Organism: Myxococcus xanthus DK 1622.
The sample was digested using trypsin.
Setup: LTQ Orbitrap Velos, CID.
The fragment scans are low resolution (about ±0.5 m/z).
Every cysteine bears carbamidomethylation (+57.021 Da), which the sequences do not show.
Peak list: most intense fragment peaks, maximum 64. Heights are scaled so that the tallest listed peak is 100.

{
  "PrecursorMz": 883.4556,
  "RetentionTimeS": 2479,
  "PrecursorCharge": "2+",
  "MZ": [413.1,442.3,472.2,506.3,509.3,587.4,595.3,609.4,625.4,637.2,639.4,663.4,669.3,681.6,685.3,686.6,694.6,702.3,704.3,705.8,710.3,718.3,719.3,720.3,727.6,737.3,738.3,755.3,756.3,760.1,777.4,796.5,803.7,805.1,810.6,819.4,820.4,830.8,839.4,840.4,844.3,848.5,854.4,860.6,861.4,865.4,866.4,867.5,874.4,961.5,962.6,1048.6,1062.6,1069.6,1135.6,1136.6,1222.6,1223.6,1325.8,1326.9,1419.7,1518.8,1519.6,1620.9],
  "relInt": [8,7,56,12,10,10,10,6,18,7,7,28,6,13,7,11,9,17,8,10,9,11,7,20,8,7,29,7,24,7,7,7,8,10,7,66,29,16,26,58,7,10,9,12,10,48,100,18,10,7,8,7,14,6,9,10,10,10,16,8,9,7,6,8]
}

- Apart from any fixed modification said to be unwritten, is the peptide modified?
  Negative.

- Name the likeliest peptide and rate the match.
    KGSGTLSSSTGVQNDVTK (confident, 99%)

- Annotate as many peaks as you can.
  704.3 [y6]; 803.7 [y7]; 860.6 [y8]; 961.5 [y9]; 1048.6 [y10]; 1135.6 [y11]; 1222.6 [y12]; 819.4 [y17++]; 718.3 [b8]; 1062.6 [b12]; 1419.7 [b15]; 1518.8 [b16]; 760.1 [b16++]; 472.2 [y9-H2O++]; 1620.9 [y17-NH3]; 413.1 [b5-H2O]; 777.4 [a9]; 874.4 [p-H2O++]; 1519.6 [b16 isotope]

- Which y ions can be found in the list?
  y6, y7, y8, y9, y10, y11, y12 and y17.

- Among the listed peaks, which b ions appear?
  b8, b12, b15 and b16.